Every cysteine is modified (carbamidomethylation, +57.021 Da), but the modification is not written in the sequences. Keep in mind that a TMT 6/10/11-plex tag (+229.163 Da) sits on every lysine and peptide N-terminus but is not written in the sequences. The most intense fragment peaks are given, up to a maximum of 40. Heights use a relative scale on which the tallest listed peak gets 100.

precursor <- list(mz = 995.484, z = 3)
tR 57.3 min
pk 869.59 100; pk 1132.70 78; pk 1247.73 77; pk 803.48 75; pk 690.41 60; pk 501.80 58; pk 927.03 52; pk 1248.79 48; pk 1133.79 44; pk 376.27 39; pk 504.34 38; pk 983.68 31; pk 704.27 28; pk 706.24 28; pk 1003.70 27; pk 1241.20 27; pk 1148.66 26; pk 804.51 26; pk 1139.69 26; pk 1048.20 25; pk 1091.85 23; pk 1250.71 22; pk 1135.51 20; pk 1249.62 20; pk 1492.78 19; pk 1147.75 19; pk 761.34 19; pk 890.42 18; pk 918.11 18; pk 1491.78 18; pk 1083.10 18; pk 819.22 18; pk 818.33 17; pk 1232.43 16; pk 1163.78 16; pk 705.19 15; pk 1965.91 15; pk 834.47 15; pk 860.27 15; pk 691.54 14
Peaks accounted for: [(376.27, "y1+"), (504.34, "y2+"), (690.41, "y3+"), (691.54, "y3+ M+1"), (704.27, "b4+"), (705.19, "b4+ M+1"), (761.34, "y4+"), (803.48, "b5+"), (804.51, "b5+ M+1"), (818.33, "y5+"), (869.59, "y12++"), (890.42, "b6+"), (918.11, "y13-H2O++"), (927.03, "y13++"), (1003.70, "b7+"), (1048.20, "y15++"), (1091.85, "y16++"), (1132.70, "b8+"), (1133.79, "b8+ M+1"), (1135.51, "y7+"), (1241.20, "b19++"), (1247.73, "b9+"), (1248.79, "b9+ M+1"), (1250.71, "y8+"), (1491.78, "b11+"), (1492.78, "b11+ M+1")]
Likeliest peptide: DYPVVSIEDPFDQDDW(ox)GAWQK (prob. 70%)

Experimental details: The sample material stems from Homo sapiens. Proteolytic enzyme: trypsin. How were the spectra acquired? On Orbitrap Fusion, using CID. Fragment tolerance: 0.5 m/z.